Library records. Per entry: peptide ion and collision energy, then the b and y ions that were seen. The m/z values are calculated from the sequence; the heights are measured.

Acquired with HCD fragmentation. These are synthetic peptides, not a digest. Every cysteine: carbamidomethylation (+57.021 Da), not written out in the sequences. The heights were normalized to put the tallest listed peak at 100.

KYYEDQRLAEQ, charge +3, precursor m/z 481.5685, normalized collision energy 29
```
* 859.427|2 = y7
* 699.298|14 = b5
* 648.815|100 = b10^2
* 616.341|4 = y5
* 584.293|71 = b9^2
* 548.775|22 = b8^2
* 492.233|24 = b7^2
* 455.229|7 = b3
* 347.156|1 = y3
* 292.166|10 = b2
* 276.119|2 = y2
* 147.076|60 = y1
```

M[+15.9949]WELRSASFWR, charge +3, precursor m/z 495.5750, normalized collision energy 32
```
* 753.368|11 = y6
* 669.341|51 = y10^2
* 666.336|7 = y5
* 595.299|19 = y4
* 576.301|100 = y9^2
* 511.780|64 = y8^2
* 508.267|9 = y3
* 463.165|3 = b3
* 455.238|9 = y7^2
* 361.198|8 = y2
* 334.122|4 = b2
* 254.637|1 = y3^2
* 175.119|14 = y1
```

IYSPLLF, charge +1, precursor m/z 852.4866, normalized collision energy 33
```
* 687.408|13 = b6
* 576.339|18 = y5
* 574.324|49 = b5
* 489.307|100 = y4
* 461.239|31 = b4
* 392.254|6 = y3
* 364.187|38 = b3
* 279.170|76 = y2
* 277.155|34 = b2
* 166.086|4 = y1
```

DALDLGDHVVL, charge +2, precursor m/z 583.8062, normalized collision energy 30
```
* 1035.510|27 = b10
* 980.541|27 = y9
* 936.442|37 = b9
* 867.457|83 = y8
* 837.374|27 = b8
* 752.430|49 = y7
* 639.346|46 = y6
* 415.182|41 = b4
* 300.155|37 = b3
* 187.071|100 = b2
* 132.102|76 = y1
```

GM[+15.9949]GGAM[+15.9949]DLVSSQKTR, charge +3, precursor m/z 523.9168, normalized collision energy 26
```
* 805.453|3 = y7
* 706.384|8 = y6
* 683.343|100 = y13^2
* 654.832|10 = y12^2
* 652.207|1 = b7
* 626.322|5 = y11^2
* 619.352|2 = y5
* 590.803|12 = y10^2
* 517.285|9 = y9^2
* 459.772|3 = y8^2
* 403.230|3 = y7^2
* 353.696|3 = y6^2
* 310.180|1 = y5^2
* 262.086|2 = b3
* 205.064|13 = b2
```